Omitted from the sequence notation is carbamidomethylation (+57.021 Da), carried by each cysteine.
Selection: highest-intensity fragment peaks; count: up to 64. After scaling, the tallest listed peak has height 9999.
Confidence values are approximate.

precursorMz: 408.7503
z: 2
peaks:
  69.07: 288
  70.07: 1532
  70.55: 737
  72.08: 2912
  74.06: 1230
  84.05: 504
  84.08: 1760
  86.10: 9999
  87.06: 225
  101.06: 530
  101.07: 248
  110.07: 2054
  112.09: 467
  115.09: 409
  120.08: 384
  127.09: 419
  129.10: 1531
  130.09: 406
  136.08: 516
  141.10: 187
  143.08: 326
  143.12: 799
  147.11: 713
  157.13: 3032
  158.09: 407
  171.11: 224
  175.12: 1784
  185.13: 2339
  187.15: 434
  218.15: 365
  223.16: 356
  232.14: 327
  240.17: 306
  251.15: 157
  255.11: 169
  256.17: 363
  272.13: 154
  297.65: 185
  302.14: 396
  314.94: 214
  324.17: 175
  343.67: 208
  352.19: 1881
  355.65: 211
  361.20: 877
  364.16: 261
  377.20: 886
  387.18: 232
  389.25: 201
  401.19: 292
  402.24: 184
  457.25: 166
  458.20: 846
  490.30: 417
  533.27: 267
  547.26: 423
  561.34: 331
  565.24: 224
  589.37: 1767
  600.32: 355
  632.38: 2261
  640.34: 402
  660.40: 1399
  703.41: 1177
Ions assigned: 147.11 y1, 218.15 y2, 389.25 y3, 490.30 y4, 561.34 y5, 632.38 y6, 703.41 y7, 185.13 b2, 256.17 b3, 129.10 y1-H2O, 130.09 y1-NH3, 157.13 a2, 74.06 Imm-T, 84.08 Imm-K-NH3, 86.10 Imm-L/I
Putative peptide: IAAATK[Carbamyl]AK (probable)
Mods: carbamylation on K6
Elemental formula: C35H65N11O11
Calculated mass: 815.4865 Da
Error: -0.6 ppm

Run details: Sample from Enterobacter cloacae. Conditions of this sample: strain: ATCC 23355; material: cell lysate; extract: streptavidin enrichment of click-labelled proteins. The peptides result from digestion with trypsin. MS used: Q Exactive Plus. Where isotope peaks gave a fragment's charge, it was converted to its singly charged m/z.